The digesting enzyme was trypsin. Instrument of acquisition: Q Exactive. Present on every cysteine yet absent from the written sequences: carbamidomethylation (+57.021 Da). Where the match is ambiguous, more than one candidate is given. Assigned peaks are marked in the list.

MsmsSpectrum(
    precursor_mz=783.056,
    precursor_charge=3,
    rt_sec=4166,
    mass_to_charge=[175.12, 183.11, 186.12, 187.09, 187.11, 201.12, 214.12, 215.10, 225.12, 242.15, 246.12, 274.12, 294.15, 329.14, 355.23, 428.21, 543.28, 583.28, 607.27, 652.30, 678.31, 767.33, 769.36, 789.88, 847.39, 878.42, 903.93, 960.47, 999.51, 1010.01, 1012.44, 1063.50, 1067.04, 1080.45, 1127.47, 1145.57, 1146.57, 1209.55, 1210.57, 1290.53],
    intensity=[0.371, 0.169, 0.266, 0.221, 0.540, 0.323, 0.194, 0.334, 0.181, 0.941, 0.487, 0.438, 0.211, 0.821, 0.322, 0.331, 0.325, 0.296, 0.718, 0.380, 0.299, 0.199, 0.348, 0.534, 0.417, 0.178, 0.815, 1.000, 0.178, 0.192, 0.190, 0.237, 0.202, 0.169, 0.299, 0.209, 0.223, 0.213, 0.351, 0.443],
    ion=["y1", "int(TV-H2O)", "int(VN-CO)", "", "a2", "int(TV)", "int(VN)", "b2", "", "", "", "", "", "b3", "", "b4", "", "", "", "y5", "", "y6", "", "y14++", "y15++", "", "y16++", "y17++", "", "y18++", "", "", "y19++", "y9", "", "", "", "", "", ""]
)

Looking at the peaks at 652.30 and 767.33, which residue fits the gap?
Observed 115.03, residue mass 115.03, matched to aspartate (D).

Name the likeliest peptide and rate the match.
DVNVIIDAATVRPTDDYNAER
Posterior probability: 0.99
Alternative assignments: none close

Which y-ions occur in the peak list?
y1, y5, y6, y9, y14, y15, y16, y17, y18 and y19.

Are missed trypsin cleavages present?
Missed cleavages: none.

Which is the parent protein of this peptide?
Ycf39 (ycf39, G9FI43), residues 64 to 84.

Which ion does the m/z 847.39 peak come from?
The ion y15++ gives the peak at m/z 847.39; it corresponds to the last 15 residues (DAATVRPTDDYNAER), charge 2+.